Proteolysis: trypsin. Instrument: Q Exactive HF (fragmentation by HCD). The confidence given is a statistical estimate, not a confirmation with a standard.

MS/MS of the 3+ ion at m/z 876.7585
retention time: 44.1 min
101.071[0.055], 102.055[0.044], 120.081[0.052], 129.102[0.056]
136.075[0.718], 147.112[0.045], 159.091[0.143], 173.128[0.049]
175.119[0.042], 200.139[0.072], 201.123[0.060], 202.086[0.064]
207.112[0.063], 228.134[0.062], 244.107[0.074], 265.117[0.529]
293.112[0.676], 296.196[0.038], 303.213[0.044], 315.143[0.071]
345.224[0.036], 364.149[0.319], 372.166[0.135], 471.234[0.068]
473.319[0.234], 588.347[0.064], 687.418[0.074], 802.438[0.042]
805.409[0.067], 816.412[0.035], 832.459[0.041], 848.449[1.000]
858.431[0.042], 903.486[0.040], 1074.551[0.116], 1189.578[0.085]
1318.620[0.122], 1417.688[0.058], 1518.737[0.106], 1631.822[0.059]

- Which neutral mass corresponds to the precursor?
  Mass (neutral) 2627.254 Da, computed as (m/z − 1.00728) × 3.

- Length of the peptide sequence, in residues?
  Length: 23 residues.

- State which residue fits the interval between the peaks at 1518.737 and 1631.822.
  It works out to 113.085, which fits leucine or isoleucine (L/I) (residue mass 113.084).

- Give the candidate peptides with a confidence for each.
  YEAYGWQVLTVEDGNTDVDGIRK
Chance of being right: 0.99
Could also be: none found

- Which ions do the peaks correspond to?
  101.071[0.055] [Imm-Q], 102.055[0.044] [Imm-E], 120.081[0.052] [?], 129.102[0.056] [y1-H2O]
136.075[0.718] [Imm-Y], 147.112[0.045] [y1], 159.091[0.143] [Imm-W], 173.128[0.049] [TV-CO internal]
175.119[0.042] [?], 200.139[0.072] [y3-NH3^2+], 201.123[0.060] [TV internal], 202.086[0.064] [?]
207.112[0.063] [?], 228.134[0.062] [QV internal], 244.107[0.074] [GW internal], 265.117[0.529] [a2]
293.112[0.676] [b2], 296.196[0.038] [?], 303.213[0.044] [y2], 315.143[0.071] [WQ internal]
345.224[0.036] [?], 364.149[0.319] [b3], 372.166[0.135] [GWQ internal], 471.234[0.068] [GWQV internal]
473.319[0.234] [y4], 588.347[0.064] [y5], 687.418[0.074] [y6], 802.438[0.042] [y7]
805.409[0.067] [?], 816.412[0.035] [y15^2+], 832.459[0.041] [?], 848.449[1.000] [?]
858.431[0.042] [?], 903.486[0.040] [y8], 1074.551[0.116] [y10], 1189.578[0.085] [y11]
1318.620[0.122] [y12], 1417.688[0.058] [y13], 1518.737[0.106] [y14], 1631.822[0.059] [y15]

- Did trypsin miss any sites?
  1, on the C-terminal side of R22.

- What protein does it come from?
  Transketolase-like pyrimidine-binding domain-containing protein (PCOR1329_LOCUS49995, A0ABN9UPY4, Prorocentrum cordatum), residues 228 to 250.

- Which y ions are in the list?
  y1, y2, y4, y5, y6, y7, y8, y10, y11, y12, y13, y14 and y15.